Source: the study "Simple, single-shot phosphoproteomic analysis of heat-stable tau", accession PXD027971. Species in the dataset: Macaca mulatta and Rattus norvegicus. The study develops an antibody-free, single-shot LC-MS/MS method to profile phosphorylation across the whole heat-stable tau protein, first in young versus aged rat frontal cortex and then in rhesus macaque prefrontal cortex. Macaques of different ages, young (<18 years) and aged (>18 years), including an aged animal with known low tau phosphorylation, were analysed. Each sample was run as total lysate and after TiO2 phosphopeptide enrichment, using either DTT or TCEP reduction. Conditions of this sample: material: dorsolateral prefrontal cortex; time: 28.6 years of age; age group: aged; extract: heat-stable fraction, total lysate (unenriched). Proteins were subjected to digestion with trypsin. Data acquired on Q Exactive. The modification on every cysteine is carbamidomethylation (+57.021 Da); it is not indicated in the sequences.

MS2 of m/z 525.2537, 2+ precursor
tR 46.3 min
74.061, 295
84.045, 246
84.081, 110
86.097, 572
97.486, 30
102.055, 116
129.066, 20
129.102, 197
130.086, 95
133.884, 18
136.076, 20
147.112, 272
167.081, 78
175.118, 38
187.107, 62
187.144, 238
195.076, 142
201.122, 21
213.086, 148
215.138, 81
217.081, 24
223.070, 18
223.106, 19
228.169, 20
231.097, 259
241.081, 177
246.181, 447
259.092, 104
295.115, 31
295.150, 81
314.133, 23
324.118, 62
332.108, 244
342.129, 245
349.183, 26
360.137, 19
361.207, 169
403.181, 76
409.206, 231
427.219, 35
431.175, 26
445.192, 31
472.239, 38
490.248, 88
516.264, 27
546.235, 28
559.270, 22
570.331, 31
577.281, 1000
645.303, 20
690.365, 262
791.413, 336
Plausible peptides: {"EETLSEDVK": "99%"}
Mods: none
Mass error: +0.4 ppm
Bonds covered: 7 of 8
Protein: Ankyrin-2 (EGK_16033, G7MRU2)
Protein positions: 3121-3129
Measured neutral mass: 1048.493 Da
Order not fixed by the main ion series: none
What each peak is: y1 147.112, y2 246.181, y3 361.207, y4 490.248, y5 577.281, y6 690.365, y7 791.413, b2 259.092, b3 360.137, y1-H2O 129.102, y1-NH3 130.086, y2-H2O 228.169, y4-H2O 472.239, y5-H2O 559.270, b2-H2O 241.081, b3-H2O 342.129, a1 102.055, a2 231.097, internal TL-CO 187.144, internal LS 201.122, internal TL 215.138, internal SE 217.081, internal SED 332.108, internal SEDV 431.175, internal LSED 445.192, imm(T) 74.061, imm(E-H2O) 84.045, imm(K-NH3) 84.081, imm(L/I) 86.097